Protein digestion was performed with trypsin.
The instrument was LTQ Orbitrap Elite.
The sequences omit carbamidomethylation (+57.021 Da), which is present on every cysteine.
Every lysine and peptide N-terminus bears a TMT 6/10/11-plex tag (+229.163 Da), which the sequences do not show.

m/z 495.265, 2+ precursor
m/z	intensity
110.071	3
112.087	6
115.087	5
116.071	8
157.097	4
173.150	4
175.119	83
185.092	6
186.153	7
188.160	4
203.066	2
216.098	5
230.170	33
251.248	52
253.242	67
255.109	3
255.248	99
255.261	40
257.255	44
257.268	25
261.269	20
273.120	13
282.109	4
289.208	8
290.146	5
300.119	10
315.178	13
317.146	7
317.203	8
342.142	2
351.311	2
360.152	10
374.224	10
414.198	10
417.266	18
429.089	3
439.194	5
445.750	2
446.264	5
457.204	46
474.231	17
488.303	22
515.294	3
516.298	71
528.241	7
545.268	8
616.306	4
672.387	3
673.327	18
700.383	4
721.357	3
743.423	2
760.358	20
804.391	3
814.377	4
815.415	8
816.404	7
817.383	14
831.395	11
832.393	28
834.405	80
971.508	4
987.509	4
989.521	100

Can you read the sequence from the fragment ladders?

The precursor at m/z 495.265, charge 2+, has a neutral mass of 988.515 Da.

The y-ion series, read from the C-terminus, with a start of 19.018 (water plus a proton):
y1 175.119: +156.101 = R
y2 290.146: +115.027 = D
y4 474.231: +184.085 = a gap (could be P + S, in either order)
y5 545.268: +71.037 = A
y6 616.306: +71.038 = A
y7 673.327: +57.021 = G
The gap from the last y ion to the whole peptide (MH+) is 316.20, which corresponds to S with the terminal +229.16

b series, reading in from the N-terminus, initial value a proton (1.007):
b1 317.203: +316.196 = S with the terminal +229.16
b2 374.224: +57.021 = G
b4 516.298: +142.074 = tentatively A + A
b6 700.383: +184.085 = a gap (could be P + S, in either order)
b7 815.415: +115.032 = D
Spacing between the final b ion and MH+ minus water: 156.10 = R

Result: SGAA(184.085 Da)DR, incomplete where a mass is shown.

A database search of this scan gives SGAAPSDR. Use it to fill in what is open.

PS weighs 184.085, for the gap of 184.085.
The peptide's calculated mass is 988.514 Da.

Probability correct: 99%
Fragment assignments: 175.119 -> y1 | 290.146 -> y2 | 474.231 -> y4 | 545.268 -> y5 | 616.306 -> y6 | 673.327 -> y7 | 317.203 -> b1 | 374.224 -> b2 | 516.298 -> b4 | 700.383 -> b6 | 815.415 -> b7 | 273.120 -> y2-NH3 | 360.152 -> y3-NH3 | 457.204 -> y4-NH3 | 528.241 -> y5-NH3 | 289.208 -> a1 | 417.266 -> a3 | 488.303 -> a4 | 672.387 -> a6 | 989.521 -> prec | 282.109 -> int. PSD-H2O | 300.119 -> int. PSD | 112.087 -> Imm-R-NH3 | 230.170 -> cleaved tag